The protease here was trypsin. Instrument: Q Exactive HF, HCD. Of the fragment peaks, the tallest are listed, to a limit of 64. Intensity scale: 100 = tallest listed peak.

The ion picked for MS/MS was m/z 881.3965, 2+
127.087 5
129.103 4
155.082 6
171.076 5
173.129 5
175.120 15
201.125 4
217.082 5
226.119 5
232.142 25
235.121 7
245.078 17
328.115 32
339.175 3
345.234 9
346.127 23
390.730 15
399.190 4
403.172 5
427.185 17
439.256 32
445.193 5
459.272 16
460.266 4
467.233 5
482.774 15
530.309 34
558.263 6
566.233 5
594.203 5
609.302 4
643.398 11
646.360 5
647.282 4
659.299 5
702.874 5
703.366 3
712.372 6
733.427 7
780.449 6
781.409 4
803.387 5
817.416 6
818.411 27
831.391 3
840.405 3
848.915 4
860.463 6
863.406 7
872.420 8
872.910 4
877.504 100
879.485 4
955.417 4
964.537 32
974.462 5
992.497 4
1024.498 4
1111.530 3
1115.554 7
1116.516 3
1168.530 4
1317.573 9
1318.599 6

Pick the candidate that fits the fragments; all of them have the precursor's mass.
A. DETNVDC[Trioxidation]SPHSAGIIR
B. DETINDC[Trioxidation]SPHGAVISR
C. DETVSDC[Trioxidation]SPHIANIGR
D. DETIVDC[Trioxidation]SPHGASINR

C = DETVSDC[Trioxidation]SPHIANIGR. How many b and y ions does each candidate match? 3 for A, 3 for B, 16 for C and 3 for D.

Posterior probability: 0.90
Peak assignments: 173.129 = TV-CO internal | 175.120 = y1+ | 201.125 = TV internal | 217.082 = a2+ | 232.142 = y2+ | 235.121 = PH internal | 245.078 = b2+ | 328.115 = b3-H2O+ | 346.127 = b3+ | 427.185 = b4-H2O+ | 439.256 = y8++ | 445.193 = b4+ | 459.272 = y4+ | 482.774 = y9++ | 530.309 = y5+ | 558.263 = y10++ | 643.398 = y6+ | 659.299 = y12++ | 780.449 = y7+ | 877.504 = y8+ | 964.537 = y9+ | 1317.573 = y12+